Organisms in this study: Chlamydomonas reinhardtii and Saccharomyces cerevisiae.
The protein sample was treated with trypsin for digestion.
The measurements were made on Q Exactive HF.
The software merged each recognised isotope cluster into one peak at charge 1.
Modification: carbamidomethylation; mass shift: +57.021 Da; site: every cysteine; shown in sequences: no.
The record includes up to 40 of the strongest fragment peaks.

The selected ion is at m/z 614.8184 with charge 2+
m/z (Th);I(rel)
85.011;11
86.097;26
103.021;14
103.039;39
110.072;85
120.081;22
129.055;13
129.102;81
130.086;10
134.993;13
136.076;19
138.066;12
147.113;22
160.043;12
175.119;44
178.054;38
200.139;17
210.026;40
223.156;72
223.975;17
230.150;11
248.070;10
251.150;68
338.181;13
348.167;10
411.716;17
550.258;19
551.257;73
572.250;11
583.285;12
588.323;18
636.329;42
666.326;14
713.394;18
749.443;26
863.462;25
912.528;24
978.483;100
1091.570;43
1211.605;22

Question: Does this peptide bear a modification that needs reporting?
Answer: No, none to report.

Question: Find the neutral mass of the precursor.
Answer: It is 1227.622 Da, since (m/z − 1.00728) × 2 gives that value.

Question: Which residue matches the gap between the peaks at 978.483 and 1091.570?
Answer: Delta = 113.087; match: leucine or isoleucine (L/I) (residue mass 113.084).

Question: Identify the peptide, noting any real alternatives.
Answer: HLDNIGTTTTR
How sure: 99%
Lower-ranked matches: none

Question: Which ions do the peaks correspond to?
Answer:
86.097 immonium L/I
110.072 immonium H
175.119 y1
223.156 a2
251.150 b2
338.181 a3
348.167 b3-H2O
636.329 y6
863.462 y8
978.483 y9
1091.570 y10

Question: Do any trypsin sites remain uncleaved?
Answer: Missed sites: 0.